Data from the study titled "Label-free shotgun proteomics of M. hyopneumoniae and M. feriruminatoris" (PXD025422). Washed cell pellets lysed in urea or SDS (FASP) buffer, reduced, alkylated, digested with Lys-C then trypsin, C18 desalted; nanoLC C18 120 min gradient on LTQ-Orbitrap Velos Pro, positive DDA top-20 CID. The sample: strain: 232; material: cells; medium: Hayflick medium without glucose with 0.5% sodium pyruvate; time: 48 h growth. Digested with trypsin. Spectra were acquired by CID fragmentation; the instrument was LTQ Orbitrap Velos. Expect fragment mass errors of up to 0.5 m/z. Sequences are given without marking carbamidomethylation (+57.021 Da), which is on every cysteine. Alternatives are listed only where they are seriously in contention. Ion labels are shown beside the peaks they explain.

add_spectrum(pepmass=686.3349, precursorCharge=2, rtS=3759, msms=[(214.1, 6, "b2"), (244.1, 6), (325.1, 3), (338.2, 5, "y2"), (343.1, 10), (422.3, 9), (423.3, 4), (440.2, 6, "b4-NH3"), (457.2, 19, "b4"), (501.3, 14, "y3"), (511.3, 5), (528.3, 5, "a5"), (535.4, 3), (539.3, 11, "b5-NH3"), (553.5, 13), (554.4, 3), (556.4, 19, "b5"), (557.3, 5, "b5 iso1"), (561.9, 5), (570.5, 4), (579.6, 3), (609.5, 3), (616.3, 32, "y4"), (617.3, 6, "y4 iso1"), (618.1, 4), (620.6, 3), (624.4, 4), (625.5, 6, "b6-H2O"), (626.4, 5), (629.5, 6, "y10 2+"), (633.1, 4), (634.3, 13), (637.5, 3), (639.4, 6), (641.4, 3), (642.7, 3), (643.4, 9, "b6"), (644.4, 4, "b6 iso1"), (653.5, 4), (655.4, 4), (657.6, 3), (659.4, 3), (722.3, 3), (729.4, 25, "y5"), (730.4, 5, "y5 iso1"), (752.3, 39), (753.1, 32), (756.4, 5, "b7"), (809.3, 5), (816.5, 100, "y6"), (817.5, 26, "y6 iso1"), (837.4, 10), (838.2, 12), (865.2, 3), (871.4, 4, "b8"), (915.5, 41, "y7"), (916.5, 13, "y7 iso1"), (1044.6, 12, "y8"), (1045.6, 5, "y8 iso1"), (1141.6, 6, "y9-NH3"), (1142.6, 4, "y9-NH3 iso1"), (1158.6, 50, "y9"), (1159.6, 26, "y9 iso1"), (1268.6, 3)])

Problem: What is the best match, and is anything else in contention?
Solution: NVNEVSLDYYR
ID confidence: probable
Alternatives: none in contention